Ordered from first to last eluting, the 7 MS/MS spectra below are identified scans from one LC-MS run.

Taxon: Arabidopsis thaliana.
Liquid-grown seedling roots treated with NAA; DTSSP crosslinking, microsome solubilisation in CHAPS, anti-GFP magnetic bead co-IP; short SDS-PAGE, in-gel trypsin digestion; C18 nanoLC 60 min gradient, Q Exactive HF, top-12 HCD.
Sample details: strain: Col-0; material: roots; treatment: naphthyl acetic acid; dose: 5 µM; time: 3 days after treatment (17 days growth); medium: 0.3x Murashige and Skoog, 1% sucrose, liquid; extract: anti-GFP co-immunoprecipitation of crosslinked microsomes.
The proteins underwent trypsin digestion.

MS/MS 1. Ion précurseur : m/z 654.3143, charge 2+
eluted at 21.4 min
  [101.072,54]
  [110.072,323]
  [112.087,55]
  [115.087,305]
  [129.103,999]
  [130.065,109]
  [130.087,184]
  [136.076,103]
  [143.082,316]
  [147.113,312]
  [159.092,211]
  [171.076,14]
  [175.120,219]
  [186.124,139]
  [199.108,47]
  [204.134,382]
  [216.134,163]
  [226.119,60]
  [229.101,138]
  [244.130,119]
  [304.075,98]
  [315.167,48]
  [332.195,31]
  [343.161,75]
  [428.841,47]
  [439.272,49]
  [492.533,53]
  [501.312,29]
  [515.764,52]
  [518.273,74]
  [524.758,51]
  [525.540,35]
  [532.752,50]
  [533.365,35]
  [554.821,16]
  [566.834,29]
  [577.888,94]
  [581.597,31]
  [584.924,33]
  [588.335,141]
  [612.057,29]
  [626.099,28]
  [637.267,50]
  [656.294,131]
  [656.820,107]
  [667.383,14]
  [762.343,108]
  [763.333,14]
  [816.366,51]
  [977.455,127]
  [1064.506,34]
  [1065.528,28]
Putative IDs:
1) AATSSKDEWQGK, probability 99%
PTMs: none
Calculated mass: 1306.6153 Da
Bonds covered: 8 of 11
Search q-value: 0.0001
Peak identities: y(1) at 147.113; y(2) at 204.134; y(3) at 332.195; y(4) at 518.273; y(6) at 762.343; y(8) at 977.455; y(9) at 1064.506; y(9)++ at 532.752; b(2) at 143.082; b(3) at 244.130; y(1)-H2O at 129.103; y(1)-NH3 at 130.087; y(2)-H2O at 186.124; y(3)-NH3 at 315.167; b(3)-H2O at 226.119; a(2) at 115.087; a(3) at 216.134; imm. Q at 101.072; imm. W at 159.092

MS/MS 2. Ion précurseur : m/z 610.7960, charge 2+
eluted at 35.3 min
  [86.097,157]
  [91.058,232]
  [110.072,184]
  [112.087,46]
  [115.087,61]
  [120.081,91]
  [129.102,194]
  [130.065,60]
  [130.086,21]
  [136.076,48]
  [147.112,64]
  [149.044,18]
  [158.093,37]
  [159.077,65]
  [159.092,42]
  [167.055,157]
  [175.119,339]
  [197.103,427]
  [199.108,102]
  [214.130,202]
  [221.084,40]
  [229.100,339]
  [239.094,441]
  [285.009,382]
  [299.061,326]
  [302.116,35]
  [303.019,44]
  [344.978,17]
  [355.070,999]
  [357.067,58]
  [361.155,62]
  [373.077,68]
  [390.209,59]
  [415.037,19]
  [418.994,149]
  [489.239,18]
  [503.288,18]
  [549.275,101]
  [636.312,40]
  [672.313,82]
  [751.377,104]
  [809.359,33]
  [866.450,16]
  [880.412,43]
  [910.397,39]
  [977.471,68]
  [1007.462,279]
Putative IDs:
1) GRPTMEWSTR, probability 99%
PTMs: none
Calculated mass: 1219.5768 Da
Bonds covered: 4 of 9
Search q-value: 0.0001
Peak identities: y(1) at 175.119; y(4) at 549.275; y(6) at 809.359; y(8) at 1007.462; b(2) at 214.130; b(6) at 672.313; y(1)-NH3 at 158.093; b(2)-NH3 at 197.103; imm. R-NH3 at 112.087; imm. W at 159.092

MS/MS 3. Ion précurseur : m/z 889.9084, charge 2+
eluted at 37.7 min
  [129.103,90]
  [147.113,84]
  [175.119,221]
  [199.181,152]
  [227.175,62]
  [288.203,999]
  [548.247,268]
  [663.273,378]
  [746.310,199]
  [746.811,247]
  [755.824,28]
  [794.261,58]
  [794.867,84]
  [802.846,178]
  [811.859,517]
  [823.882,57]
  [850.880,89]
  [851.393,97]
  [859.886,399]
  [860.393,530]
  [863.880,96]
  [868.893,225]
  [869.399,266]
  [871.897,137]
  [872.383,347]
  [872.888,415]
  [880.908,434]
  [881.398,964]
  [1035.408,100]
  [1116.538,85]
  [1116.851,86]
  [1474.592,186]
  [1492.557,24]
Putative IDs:
1) [Acetyl]-SFRDDNEEARNDLR, probability 90%
PTMs: acetylation on the N-terminus
Calculated mass: 1777.7980 Da
Bonds covered: 5 of 13
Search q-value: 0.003
Peak identities: y(1) at 175.119; y(2) at 288.203; y(9) at 1116.538; b(4) at 548.247; b(5) at 663.273; b(8) at 1035.408; b(12)++ at 746.310; b(13)++ at 802.846; b(12)-NH3 at 1474.592; precursor-H2O++ at 880.908; precursor-NH3++ at 881.398; b(12)++ M+1 at 746.811

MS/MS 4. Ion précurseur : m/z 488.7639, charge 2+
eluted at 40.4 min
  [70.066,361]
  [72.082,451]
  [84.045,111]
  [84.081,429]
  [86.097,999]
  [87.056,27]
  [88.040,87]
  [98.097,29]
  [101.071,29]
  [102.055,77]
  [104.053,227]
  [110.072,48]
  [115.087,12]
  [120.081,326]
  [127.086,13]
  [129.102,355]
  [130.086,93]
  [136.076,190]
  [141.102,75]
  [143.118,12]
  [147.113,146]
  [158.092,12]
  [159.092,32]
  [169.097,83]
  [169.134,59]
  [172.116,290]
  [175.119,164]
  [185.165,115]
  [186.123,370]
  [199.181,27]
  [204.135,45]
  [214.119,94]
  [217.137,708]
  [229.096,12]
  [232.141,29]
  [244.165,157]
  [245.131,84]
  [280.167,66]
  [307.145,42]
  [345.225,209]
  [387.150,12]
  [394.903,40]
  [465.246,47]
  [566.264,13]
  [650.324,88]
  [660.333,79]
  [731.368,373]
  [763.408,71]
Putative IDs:
1) NVLGQGGFGK, probability 98%
PTMs: none
Calculated mass: 975.5138 Da
Bonds covered: 5 of 9
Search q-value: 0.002
Peak identities: y(1) at 147.113; y(2) at 204.135; y(5) at 465.246; y(7) at 650.324; y(8) at 763.408; b(2) at 214.119; y(1)-H2O at 129.102; y(1)-NH3 at 130.086; a(1) at 87.056; a(2) at 186.123; imm. V at 72.082; imm. Q-NH3 at 84.045; imm. K-NH3 at 84.081; imm. L/I at 86.097; imm. Q at 101.071; imm. F at 120.081

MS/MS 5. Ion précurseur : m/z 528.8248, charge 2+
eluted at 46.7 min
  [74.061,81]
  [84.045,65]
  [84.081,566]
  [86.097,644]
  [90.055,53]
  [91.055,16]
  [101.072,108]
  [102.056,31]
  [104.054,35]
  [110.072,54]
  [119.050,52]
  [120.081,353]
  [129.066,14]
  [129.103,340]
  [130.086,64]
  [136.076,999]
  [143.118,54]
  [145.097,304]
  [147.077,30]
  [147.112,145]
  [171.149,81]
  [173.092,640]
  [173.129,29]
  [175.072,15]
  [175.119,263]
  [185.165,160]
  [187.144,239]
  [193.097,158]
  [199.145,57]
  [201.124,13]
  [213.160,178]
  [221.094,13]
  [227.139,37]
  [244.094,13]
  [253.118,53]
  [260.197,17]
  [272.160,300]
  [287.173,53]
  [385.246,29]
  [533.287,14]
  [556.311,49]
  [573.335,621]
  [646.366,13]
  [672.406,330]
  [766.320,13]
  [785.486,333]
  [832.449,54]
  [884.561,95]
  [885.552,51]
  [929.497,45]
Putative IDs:
1) TAVIVPTTVR, probability 99%
PTMs: none
Calculated mass: 1055.6339 Da
Bonds covered: 5 of 9
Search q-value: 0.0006
Peak identities: y(1) at 175.119; y(5) at 573.335; y(5)++ at 287.173; y(6) at 672.406; y(7) at 785.486; y(8) at 884.561; b(2) at 173.092; b(3) at 272.160; b(4) at 385.246; y(5)-NH3 at 556.311; a(1) at 74.061; a(2) at 145.097; internal TV-CO at 173.129; internal VI-CO at 185.165; internal TV at 201.124; internal VI at 213.160; imm. L/I at 86.097

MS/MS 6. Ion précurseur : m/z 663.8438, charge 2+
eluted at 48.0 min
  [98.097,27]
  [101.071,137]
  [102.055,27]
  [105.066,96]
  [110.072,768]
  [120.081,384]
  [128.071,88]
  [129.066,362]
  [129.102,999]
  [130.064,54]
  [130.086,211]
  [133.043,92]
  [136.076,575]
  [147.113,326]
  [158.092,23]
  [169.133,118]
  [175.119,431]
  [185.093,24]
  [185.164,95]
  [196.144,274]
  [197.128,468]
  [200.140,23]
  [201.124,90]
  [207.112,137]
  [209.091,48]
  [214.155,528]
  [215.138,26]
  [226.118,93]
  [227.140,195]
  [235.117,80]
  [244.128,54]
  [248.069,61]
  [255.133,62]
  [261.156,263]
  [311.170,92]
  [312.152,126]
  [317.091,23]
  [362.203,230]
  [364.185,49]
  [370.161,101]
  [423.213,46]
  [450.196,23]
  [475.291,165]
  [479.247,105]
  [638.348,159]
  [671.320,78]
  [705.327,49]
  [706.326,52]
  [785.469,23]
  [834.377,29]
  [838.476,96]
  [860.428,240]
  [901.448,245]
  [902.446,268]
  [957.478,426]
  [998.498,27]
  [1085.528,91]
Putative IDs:
1) QISC[Carbamidomethyl]SLYLTNK, probability 90%
PTMs: carbamidomethylation on C4
Calculated mass: 1325.6649 Da
Bonds covered: 8 of 10
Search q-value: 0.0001
Peak identities: y(1) at 147.113; y(2) at 261.156; y(3) at 362.203; y(4) at 475.291; y(5) at 638.348; y(7) at 838.476; y(8) at 998.498; y(9) at 1085.528; y(1)-H2O at 129.102; y(1)-NH3 at 130.086; y(2)-NH3 at 244.128; b(3)-H2O at 311.170; b(3)-NH3 at 312.152; b(6)-H2O at 671.320; b(7)-H2O at 834.377; a(1) at 101.071; a(2) at 214.155; internal SLY at 364.185; imm. C(cam) at 133.043; imm. Y at 136.076

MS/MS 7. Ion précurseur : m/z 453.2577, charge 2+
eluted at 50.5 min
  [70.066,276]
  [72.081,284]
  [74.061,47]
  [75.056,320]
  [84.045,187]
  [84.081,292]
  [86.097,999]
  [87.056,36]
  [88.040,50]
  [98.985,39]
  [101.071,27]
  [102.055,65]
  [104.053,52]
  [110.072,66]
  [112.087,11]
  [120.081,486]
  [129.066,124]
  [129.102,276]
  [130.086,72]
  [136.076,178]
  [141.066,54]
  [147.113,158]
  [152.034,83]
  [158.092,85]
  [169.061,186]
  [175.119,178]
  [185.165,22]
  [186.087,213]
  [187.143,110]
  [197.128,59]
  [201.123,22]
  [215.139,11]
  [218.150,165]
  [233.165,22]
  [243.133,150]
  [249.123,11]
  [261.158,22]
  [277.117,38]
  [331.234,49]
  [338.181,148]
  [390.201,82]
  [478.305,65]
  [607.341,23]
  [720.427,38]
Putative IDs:
1) GQLEFLAK, probability 99%
PTMs: none
Calculated mass: 904.5018 Da
Bonds covered: 6 of 7
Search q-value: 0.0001
Peak identities: y(1) at 147.113; y(2) at 218.150; y(3) at 331.234; y(4) at 478.305; y(5) at 607.341; y(6) at 720.427; b(2) at 186.087; y(1)-H2O at 129.102; y(1)-NH3 at 130.086; y(2)-NH3 at 201.123; b(2)-NH3 at 169.061; a(2) at 158.092; internal LE-CO at 215.139; internal FL-CO at 233.165; internal LE at 243.133; internal EF-CO at 249.123; internal FL at 261.158; internal EF at 277.117; internal LEF at 390.201; imm. E-H2O at 84.045; imm. K-NH3 at 84.081; imm. L/I at 86.097; imm. Q at 101.071; imm. E at 102.055; imm. F at 120.081